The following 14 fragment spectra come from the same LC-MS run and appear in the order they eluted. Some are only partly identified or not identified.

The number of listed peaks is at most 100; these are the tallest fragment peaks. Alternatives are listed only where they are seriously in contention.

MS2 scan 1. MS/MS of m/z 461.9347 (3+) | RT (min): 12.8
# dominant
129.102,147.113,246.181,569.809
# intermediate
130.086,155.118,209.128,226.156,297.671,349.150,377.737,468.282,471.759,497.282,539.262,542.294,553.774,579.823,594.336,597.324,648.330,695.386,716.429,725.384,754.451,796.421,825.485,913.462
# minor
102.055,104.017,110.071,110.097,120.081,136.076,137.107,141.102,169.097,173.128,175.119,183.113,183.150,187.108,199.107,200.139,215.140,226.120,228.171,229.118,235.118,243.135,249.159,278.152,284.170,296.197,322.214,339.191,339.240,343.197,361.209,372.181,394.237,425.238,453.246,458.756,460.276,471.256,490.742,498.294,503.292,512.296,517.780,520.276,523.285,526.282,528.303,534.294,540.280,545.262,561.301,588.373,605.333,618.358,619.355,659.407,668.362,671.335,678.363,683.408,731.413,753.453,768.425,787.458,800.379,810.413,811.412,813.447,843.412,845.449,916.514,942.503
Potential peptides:
1. [+26.0157]-AKLEEAGAKVDVK (very likely)
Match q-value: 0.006
Explained peaks: 129.102 y1-H2O+, 246.181 y2+, 569.809 b11++, 147.113 y1+, 209.128 b2-NH3+, 130.086 y1-NH3+, 796.421 b8+, 597.324 b5+, 226.156 b2+, 579.823 y11++, 716.429 y7+, 725.384 b7+, 468.282 b4+, 394.237 y8++, 588.373 y5+, 228.171 y2-H2O+, 215.140 internal LE-CO, 460.276 y4+, 243.135 internal LE, 668.362 b6+, 916.514 y9+, 339.240 b3+, 343.197 y3-H2O+, 102.055 imm. E, 512.296 b10++, 523.285 y10++, 561.301 b11-NH3++, 503.292 b10-H2O++, 659.407 y6+, 768.425 a8+, 322.214 b3-NH3+, 458.756 y9++, 200.139 internal AK, 361.209 y3+

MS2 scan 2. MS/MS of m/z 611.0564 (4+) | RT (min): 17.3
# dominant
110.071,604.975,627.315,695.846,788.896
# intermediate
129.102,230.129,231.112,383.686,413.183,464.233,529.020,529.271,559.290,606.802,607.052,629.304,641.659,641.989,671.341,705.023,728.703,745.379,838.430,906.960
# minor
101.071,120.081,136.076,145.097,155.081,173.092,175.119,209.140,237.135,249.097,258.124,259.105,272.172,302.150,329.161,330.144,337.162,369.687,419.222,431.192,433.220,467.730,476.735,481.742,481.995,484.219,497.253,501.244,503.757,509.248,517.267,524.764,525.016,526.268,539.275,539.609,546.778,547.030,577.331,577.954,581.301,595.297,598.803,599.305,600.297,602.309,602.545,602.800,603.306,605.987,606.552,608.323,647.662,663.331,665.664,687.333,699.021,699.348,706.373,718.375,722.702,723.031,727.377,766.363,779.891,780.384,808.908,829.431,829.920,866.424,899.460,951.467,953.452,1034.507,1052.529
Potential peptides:
1. QFAT[-18.0106]AQHVSVHGYNGRETLTSR (very likely)
Elemental formula: C105H161N35O33
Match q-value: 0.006
Explained peaks: 788.896 y14++, 627.315 y11++, 110.071 imm. H, 695.846 y12++, 604.975 y16+++, 838.430 y15++, 383.686 b7++, 464.233 y12+++, 629.304 b6+, 671.341 y18+++, 606.802 parent-NH3++++, 607.052 parent-NH3++++ isotope, 745.379 y13++, 906.960 y16++, 230.129 y4-NH3++, 559.290 y15+++, 413.183 b4-NH3+, 526.268 b10++, 433.220 b8++, 766.363 b7+, 780.384 y14-NH3++, 258.124 b2-H2O+, 120.081 imm. F, 723.031 y20+++ isotope, 175.119 y1+, 476.735 b9++, 484.219 b5-NH3+, 606.552 parent-H2O++++, 599.305 y10++ isotope, 467.730 b9-H2O++, 330.144 b3-NH3+, 237.135 internal HV, 779.891 y14-H2O++, 687.333 y12-NH3++, 598.803 y10++, 722.702 y20+++, 647.662 y17+++, 136.076 imm. Y, 497.253 y13+++, 1034.507 b10-NH3+, 829.920 y15-NH3++, 259.105 b2-NH3+, 101.071 a1+, 329.161 b3-H2O+, 577.331 y5+, 209.140 internal HV-CO, 699.021 y19+++, 501.244 b5+, 337.162 internal AQH, 706.373 y6+, 302.150 internal FAT[-18.0106], 155.081 internal AT[-18.0106], 829.431 y15-H2O++

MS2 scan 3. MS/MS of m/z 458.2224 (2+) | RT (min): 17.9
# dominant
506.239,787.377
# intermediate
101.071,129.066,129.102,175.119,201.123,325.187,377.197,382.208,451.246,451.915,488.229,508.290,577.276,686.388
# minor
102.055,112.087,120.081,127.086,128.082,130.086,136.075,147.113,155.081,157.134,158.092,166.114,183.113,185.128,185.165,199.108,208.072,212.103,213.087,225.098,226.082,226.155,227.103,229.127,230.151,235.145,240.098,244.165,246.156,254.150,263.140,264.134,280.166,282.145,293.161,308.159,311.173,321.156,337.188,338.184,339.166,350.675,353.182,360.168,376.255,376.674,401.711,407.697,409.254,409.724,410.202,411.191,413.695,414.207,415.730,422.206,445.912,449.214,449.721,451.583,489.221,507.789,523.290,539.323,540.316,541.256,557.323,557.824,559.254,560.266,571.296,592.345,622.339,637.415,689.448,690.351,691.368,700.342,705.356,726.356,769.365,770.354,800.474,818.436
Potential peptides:
1. GAN[-17.0265]LAEMAR (likely)
Explained peaks: 506.239 y4+, 787.377 y7+, 377.197 y3+, 577.276 y5+, 382.208 a5+, 101.071 a2+, 175.119 y1+, 129.066 b2+, 488.229 y4-H2O+, 339.166 b4+, 246.156 y2+, 410.202 b5+, 282.145 internal AN[-17.0265]L, 229.127 y2-NH3+, 769.365 y7-H2O+, 449.214 parent-H2O++, 311.173 a4+, 770.354 y7-NH3+, 321.156 b4-H2O+, 226.082 b3+, 157.134 internal LA-CO, 112.087 imm. R-NH3, 158.092 y1-NH3+, 208.072 b3-H2O+, 360.168 y3-NH3+, 353.182 internal AN[-17.0265]LA, 102.055 imm. E, 185.128 internal LA

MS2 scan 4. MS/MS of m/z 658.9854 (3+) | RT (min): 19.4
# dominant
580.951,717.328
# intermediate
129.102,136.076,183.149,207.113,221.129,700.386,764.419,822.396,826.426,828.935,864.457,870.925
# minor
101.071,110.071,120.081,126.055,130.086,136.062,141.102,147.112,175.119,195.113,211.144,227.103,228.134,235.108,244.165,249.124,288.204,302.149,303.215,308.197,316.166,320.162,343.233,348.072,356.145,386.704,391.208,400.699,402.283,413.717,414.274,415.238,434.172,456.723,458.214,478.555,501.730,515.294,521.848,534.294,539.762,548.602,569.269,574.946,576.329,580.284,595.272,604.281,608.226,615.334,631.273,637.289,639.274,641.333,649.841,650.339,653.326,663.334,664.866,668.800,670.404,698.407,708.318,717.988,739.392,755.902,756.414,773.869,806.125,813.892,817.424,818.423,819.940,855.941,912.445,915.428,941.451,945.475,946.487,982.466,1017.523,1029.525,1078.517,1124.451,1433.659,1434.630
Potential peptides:
1. YAPPIPEEHDSYC[+71.0371]VKR (very likely)
Elemental formula: C88H131N23O27S
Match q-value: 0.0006
Explained peaks: 580.951 y14+++, 717.328 y11++, 870.925 y14++, 822.396 y13++, 207.113 a2+, 136.076 imm. Y, 826.426 y6+, 175.119 y1+, 1433.659 y11+, 110.071 imm. H, 235.108 b2+, 773.869 y12++, 941.451 y7+, 308.197 internal PPI, 604.281 y9++, 663.334 internal PPIPEE, 576.329 y4+, 739.392 y5+, 708.318 y11-H2O++, 548.602 y13+++, 413.717 y6++, 539.762 y8++, 1078.517 y8+, 595.272 y9-H2O++, 534.294 internal PPIPE, 356.145 internal PEE, 402.283 y3+, 813.892 y13-NH3++, 668.800 y10++, 303.215 y2+

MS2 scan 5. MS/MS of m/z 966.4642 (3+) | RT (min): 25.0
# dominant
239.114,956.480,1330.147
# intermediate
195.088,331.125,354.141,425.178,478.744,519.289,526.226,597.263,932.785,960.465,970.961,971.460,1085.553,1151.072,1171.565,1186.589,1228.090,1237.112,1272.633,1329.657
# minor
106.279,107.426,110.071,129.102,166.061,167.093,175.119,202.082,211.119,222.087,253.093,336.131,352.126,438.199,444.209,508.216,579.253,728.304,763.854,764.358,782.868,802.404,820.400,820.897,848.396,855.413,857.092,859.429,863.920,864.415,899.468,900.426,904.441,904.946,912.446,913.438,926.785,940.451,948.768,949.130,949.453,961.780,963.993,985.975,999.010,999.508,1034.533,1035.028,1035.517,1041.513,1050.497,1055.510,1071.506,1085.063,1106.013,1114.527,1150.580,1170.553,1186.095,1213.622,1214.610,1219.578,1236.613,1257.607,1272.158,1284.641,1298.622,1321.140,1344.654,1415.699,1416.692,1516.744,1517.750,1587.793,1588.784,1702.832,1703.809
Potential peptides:
1. THDATAMTAAERGVN[+0.9840]ISVDPGPADSVSAR (likely)
Explained peaks: 956.480 y10+, 1330.147 y27++, 239.114 b2+, 971.460 b19++, 354.141 b3+, 1186.589 y24++, 1272.633 y26++, 1237.112 y25++, 1151.072 y23++, 1228.090 y25-H2O++, 519.289 y5+, 425.178 b4+, 960.465 parent-H2O+++, 1085.553 y22++, 932.785 y28+++, 478.744 y10++, 597.263 b6+, 526.226 b5+, 820.897 b16++, 1035.028 y21++, 579.253 b6-H2O+, 764.358 b15++, 1071.506 y11+, 1170.553 y12+, 508.216 b5-H2O+, 864.415 b17++, 211.119 a2+, 904.946 b18-H2O++, 728.304 b7+, 1257.607 y13+, 110.071 imm. H, 999.508 y20++, 859.429 y9+, 175.119 y1+, 802.404 y8+, 1321.140 y27-H2O++, 855.413 b17-H2O++, 336.131 b3-H2O+, 899.468 y18++, 253.093 internal HD, 438.199 internal PGPAD, 963.993 y19++

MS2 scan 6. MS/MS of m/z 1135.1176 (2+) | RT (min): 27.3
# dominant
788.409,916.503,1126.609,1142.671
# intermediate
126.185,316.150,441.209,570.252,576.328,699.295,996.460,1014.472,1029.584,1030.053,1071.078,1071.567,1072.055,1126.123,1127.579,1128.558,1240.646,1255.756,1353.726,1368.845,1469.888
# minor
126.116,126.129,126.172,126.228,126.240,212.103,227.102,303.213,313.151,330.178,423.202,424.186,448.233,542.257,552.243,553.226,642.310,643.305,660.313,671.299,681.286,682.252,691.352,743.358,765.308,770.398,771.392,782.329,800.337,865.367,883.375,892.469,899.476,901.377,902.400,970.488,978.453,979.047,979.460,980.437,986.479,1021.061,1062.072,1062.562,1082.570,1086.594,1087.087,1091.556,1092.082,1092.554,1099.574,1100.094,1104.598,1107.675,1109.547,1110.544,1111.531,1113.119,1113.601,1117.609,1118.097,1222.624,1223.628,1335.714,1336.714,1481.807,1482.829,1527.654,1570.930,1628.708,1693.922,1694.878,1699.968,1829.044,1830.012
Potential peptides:
1. PNTQEETTLILLKPDC[+71.0371]VRK (likely)
Explained peaks: 788.409 y6+, 916.503 y7+, 1126.609 parent-NH3++, 1142.671 y9+, 1029.584 y8+, 1127.579 b10+, 576.328 y4+, 1255.756 y10+, 1126.123 parent-H2O++, 996.460 b9-H2O+, 1240.646 b11+, 1014.472 b9+, 699.295 b6+, 570.252 b5+, 441.209 b4+, 1469.888 y12+, 1368.845 y11+, 1353.726 b12+, 1570.930 y13+, 800.337 b7+, 883.375 b8-H2O+, 1110.544 b10-NH3+, 212.103 b2+, 313.151 b3+, 1109.547 b10-H2O+, 901.377 b8+, 1223.628 b11-NH3+, 1087.087 y18++ isotope, 1693.922 b15+, 1699.968 y14+, 1062.072 b18++, 782.329 b7-H2O+, 1481.807 b13+, 1222.624 b11-H2O+, 1086.594 y18++, 771.392 y6-NH3+, 303.213 y2+, 986.479 a9+, 1829.044 y15+, 423.202 b4-H2O+, 1336.714 b12-NH3+, 553.226 b5-NH3+, 1335.714 b12-H2O+, 424.186 b4-NH3+, 979.047 y16++, 770.398 y6-H2O+, 681.286 b6-H2O+, 542.257 a5+, 671.299 a6+, 691.352 y5+, 899.476 y7-NH3+, 552.243 b5-H2O+, 1021.061 y17-NH3++

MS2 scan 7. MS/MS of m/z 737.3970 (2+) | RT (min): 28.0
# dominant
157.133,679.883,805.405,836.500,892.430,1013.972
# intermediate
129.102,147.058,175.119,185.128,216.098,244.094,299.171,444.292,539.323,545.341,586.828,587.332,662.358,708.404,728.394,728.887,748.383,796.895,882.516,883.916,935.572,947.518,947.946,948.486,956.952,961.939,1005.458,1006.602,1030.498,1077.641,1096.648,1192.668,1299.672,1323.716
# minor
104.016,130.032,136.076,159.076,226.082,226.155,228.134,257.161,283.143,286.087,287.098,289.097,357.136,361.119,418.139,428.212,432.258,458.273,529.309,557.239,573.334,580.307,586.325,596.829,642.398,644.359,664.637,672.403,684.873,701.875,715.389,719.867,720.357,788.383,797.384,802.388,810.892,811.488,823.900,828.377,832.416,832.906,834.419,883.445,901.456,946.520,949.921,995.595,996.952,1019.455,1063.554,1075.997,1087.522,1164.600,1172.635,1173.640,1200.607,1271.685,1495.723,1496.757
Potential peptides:
1. DAC[+71.0371]TIARVEGIVR (very likely)
Elemental formula: C61H108N20O20S
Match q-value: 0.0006
Explained peaks: 679.883 y12++, 175.119 y1+, 728.887 parent-NH3++, 882.516 y8-NH3+, 444.292 y4+, 1299.672 b12+, 1030.498 b9+, 728.394 parent-H2O++, 1096.648 y10-NH3+, 1271.685 a12+, 1200.607 b11+, 995.595 y9-NH3+, 1087.522 b10+, 257.161 y2-NH3+, 672.403 y6+, 573.334 y5+, 883.445 b8-H2O+, 361.119 b3+, 557.239 b5-H2O+, 901.456 b8+, 802.388 b7+, 644.359 y11++, 159.076 a2+

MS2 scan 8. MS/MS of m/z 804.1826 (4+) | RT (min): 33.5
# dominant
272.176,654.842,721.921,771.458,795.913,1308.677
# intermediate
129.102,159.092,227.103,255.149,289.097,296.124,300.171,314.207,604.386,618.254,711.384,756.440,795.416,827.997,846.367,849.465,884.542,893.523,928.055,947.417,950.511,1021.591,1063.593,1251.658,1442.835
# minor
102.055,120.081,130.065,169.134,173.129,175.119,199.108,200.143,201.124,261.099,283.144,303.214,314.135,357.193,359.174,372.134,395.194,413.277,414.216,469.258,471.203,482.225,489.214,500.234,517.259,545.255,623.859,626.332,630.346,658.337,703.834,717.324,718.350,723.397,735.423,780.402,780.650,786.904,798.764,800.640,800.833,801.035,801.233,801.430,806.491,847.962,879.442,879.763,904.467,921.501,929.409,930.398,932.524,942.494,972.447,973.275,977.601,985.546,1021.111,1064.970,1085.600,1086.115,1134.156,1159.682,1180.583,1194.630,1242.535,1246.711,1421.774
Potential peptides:
1. NC[+71.0371]TVEVETPESVSLLVPVSGGIKDSVTVKR (likely)
Explained peaks: 721.921 y14++, 771.458 y15++, 827.997 y16++, 928.055 y18++, 1442.835 y14+, 947.417 b8+, 296.124 internal PES-H2O, 756.440 y22+++, 884.542 y17++, 289.097 b2+, 846.367 b7+, 618.254 b5+, 314.207 internal SLL, 1134.156 y22++, 623.859 y12++, 717.324 b6+, 1021.111 y20++, 175.119 y1+, 314.135 internal PES, 471.203 b4-H2O+, 303.214 y2+, 929.409 b8-H2O+, 930.398 b8-NH3+, 1246.711 y12+, 261.099 a2+, 1242.535 b11-H2O+, 489.214 b4+, 500.234 internal PESVS, 413.277 internal VSLL, 1159.682 y11+, 102.055 imm. E, 372.134 b3-H2O+

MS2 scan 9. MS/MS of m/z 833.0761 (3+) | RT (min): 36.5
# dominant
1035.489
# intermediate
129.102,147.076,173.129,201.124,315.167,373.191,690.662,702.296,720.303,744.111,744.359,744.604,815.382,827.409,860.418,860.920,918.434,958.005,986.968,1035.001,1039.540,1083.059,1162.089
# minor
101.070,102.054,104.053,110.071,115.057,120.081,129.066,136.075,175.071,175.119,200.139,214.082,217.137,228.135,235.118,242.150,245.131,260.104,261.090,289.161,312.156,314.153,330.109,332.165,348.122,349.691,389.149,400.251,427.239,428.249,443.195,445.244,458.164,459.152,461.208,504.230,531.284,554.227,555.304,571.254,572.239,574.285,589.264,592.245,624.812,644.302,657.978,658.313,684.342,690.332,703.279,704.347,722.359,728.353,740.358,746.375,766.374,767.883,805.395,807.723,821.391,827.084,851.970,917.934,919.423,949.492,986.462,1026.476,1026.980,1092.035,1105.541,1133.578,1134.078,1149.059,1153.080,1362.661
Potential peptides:
1. SLNLPHDWGVEGPFRMEIEN[+0.9840]R (long shot)
Explained peaks: 1035.489 y17++, 315.167 b3+, 860.920 y14++, 918.434 y15++, 201.124 b2+, 173.129 a2+, 986.968 y16++, 827.409 parent-NH3+++, 624.812 b11++, 1149.059 y19++, 1092.035 y18++, 110.071 imm. H, 1026.980 y17-NH3++, 175.119 y1+, 767.883 y13++, 428.249 b4+, 728.353 y18+++, 827.084 parent-H2O+++, 104.053 imm. M, 766.374 b14-H2O++, 1026.476 y17-H2O++, 120.081 imm. F, 644.302 y5-NH3+

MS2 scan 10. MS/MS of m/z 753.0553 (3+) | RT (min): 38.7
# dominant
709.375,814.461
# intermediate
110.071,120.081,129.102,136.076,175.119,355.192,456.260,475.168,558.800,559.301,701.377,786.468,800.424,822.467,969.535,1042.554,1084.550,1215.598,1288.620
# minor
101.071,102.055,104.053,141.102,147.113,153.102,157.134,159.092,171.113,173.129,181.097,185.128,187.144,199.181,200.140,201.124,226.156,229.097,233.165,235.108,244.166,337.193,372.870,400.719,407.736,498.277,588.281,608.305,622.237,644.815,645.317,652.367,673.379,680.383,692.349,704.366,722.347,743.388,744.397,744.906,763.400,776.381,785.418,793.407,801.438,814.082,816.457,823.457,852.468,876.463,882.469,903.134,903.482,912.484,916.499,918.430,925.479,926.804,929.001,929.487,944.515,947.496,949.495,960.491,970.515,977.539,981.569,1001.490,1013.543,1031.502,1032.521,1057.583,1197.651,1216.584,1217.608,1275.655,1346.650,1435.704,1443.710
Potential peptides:
1. C[+71.0371]RTVGLLPMMDFIPNHVSR (likely)
Explained peaks: 709.375 y6+, 814.461 b7+, 120.081 imm. F, 701.377 b6+, 475.168 internal PMMD, 355.192 y6++, 1084.550 y9+, 1042.554 b9+, 786.468 a7+, 1288.620 b11+, 969.535 y8+, 1215.598 y10+, 110.071 imm. H, 822.467 y7+, 175.119 y1+, 456.260 b8++, 104.053 imm. M, 722.347 y12++, 1443.710 y12+, 692.349 y6-NH3+, 173.129 internal TV-CO, 622.237 internal PMMDF, 1435.704 b12+, 201.124 internal TV, 171.113 internal GL, 1346.650 y11+, 498.277 y4+, 673.379 a6+, 407.736 b7++, 645.317 b11++ isotope, 608.305 y10++, 644.815 b11++

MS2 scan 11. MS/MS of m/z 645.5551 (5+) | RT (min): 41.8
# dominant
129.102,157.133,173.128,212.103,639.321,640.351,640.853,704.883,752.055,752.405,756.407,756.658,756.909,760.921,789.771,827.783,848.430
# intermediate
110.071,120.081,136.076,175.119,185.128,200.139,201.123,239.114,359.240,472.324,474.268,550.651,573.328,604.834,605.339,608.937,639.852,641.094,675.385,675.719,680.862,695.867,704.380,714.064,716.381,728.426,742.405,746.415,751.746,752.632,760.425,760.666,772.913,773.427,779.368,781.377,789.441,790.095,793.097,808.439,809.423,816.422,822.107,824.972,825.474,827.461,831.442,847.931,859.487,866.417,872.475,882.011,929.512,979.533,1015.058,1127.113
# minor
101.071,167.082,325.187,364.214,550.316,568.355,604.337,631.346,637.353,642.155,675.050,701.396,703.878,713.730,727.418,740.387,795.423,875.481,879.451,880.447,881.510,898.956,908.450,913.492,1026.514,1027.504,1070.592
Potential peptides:
1. SLGSSNHANVVKATLQALASLRTSDQVLADR with an M+1 precursor (very likely)
Elemental formula: C135H232N44O47
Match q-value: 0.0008
Explained peaks: 173.128 a2+, 716.381 y13++, 808.439 y15++, 201.123 b2+, 872.475 y16++, 175.119 y1+, 680.862 y12++, 772.913 y14++, 110.071 imm. H, 474.268 y4+, 979.533 y18++, 831.442 b17-NH3++, 1015.058 y19++, 573.328 y5+, 816.422 y7+, 740.387 b15++, 637.353 y11++, 795.423 b16-H2O++, 1070.592 y20-NH3++, 101.071 imm. Q, 701.396 y6+

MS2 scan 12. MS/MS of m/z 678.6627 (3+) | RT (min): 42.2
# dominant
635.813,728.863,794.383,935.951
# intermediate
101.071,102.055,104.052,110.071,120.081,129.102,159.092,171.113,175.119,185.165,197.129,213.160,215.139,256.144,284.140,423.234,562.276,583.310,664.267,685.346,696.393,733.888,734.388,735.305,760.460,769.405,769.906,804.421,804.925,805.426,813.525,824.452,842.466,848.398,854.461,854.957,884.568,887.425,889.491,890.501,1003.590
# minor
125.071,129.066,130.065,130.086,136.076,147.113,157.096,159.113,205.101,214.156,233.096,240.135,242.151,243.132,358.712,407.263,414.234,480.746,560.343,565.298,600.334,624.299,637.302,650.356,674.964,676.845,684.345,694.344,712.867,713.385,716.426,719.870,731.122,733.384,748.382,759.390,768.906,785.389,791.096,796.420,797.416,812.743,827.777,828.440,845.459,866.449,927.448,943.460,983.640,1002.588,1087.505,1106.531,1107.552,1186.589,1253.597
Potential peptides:
1. SGDAWKLVDDVLAC[+71.0371]DEAR (long shot)
Explained peaks: 735.305 y6+, 159.092 imm. W, 102.055 imm. E, 664.267 y5+, 848.398 y7+, 175.119 y1+, 1087.505 b10+, 759.390 y13++, 1186.589 b11+, 676.845 b13-H2O++

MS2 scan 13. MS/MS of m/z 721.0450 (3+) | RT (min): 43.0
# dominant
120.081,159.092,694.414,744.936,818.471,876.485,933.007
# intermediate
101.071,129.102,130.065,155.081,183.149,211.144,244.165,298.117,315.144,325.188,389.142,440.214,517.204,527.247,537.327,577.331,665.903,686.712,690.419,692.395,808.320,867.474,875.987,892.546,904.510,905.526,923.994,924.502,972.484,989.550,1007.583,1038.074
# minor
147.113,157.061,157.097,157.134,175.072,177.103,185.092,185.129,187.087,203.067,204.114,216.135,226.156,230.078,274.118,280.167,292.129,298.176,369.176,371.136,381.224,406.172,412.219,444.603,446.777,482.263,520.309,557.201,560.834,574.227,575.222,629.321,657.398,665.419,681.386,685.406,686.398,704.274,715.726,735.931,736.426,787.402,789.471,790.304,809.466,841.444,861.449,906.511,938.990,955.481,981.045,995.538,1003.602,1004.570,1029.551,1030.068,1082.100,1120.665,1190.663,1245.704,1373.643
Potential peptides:
1. PGVDLFSAGQWVDVIGTSKGK (near certain)
Elemental formula: C98H153N25O30
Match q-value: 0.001
Explained peaks: 159.092 imm. W, 120.081 imm. F, 904.510 y9+, 577.331 y6+, 129.102 y1-H2O+, 690.419 y7+, 972.484 b10+, 155.081 b2+, 101.071 imm. Q, 629.321 b6+, 369.176 b4+, 226.156 a3+, 789.471 y8+, 147.113 y1+, 787.402 b8+, 520.309 y5+, 482.263 b5+, 280.167 y6-H2O++

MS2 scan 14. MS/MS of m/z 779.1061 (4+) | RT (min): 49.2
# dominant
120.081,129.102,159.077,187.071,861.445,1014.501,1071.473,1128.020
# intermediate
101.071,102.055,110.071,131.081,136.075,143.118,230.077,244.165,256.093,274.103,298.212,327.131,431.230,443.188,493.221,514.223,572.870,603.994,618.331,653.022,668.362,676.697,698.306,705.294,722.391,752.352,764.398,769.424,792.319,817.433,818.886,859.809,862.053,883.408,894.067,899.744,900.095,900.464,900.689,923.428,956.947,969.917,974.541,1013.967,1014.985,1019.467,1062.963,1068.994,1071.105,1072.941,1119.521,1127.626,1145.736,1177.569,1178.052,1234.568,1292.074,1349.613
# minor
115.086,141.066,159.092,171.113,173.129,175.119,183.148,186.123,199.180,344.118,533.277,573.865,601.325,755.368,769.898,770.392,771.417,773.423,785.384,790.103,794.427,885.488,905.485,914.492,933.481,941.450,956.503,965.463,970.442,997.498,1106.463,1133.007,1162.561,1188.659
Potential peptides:
1. DASAANDNVIDNFEQIFRHYSPDTNCR with an M+1 precursor (very likely)
Elemental formula: C131H194N40O47S
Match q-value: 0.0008
Explained peaks: 1128.020 y18++, 159.077 a2+, 1071.473 y17++, 187.071 b2+, 120.081 imm. F, 256.093 b3-H2O+, 1013.967 y16++, 327.131 b4-H2O+, 883.408 y14++, 274.103 b3+, 136.075 imm. Y, 230.077 internal ND, 1177.569 y19++, 493.221 y4+, 818.886 y13++, 956.947 y15++, 698.306 y11++, 792.319 y7+, 1292.074 y21++, 110.071 imm. H, 1234.568 y20++, 1119.521 y18-NH3++, 102.055 imm. E, 705.294 y6+, 752.352 y18+++, 101.071 imm. Q, 923.428 y23+++, 1062.963 y17-NH3++, 443.188 internal NDNV, 899.744 y22+++, 785.384 y19+++, 175.119 y1+, 344.118 internal NDN

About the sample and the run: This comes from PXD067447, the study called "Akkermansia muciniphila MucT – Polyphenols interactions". The analysed material came from Akkermansia muciniphila ATCC BAA-835. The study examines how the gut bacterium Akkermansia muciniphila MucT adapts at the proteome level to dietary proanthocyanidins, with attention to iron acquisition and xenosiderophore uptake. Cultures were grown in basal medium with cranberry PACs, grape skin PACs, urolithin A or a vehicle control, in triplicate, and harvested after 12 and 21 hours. The peptides result from digestion with trypsin. Note that the data were acquired on Orbitrap Exploris 480 with HCD fragmentation.